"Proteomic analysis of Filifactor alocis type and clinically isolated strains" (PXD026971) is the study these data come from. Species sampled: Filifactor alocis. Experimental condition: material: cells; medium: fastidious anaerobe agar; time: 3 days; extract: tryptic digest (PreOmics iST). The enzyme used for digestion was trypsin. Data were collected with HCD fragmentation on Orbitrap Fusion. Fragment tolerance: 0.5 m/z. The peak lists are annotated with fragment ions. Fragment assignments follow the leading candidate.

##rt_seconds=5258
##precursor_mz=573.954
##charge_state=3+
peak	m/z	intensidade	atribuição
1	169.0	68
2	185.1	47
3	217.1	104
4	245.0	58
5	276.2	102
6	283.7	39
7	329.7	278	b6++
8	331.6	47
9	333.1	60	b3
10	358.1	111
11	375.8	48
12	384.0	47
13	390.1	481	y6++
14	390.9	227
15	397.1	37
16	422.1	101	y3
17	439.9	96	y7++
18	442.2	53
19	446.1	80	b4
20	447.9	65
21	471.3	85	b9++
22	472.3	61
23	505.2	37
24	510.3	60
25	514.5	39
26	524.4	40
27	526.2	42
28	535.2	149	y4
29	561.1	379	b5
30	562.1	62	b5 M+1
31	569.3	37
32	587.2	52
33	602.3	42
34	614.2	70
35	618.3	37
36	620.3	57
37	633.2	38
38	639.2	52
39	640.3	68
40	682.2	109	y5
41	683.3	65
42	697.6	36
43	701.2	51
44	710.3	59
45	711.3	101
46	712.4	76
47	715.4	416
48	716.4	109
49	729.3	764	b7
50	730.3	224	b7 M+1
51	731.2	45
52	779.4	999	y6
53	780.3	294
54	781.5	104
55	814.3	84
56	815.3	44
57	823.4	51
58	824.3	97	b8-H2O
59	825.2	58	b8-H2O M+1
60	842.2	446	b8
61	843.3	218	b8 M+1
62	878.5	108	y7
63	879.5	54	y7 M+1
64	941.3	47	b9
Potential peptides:
* C(+57.02)GDIDPAIVPFLM(+15.99)QK, 99%
Modifications: carbamidomethylation on C1 and oxidation on M13; Theoretical neutral mass: 1718.8372 Da; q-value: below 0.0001; Protein: Acetate kinase (ackA, D6GU68); Protein's organism: Filifactor alocis; Measured neutral mass: 1718.840 Da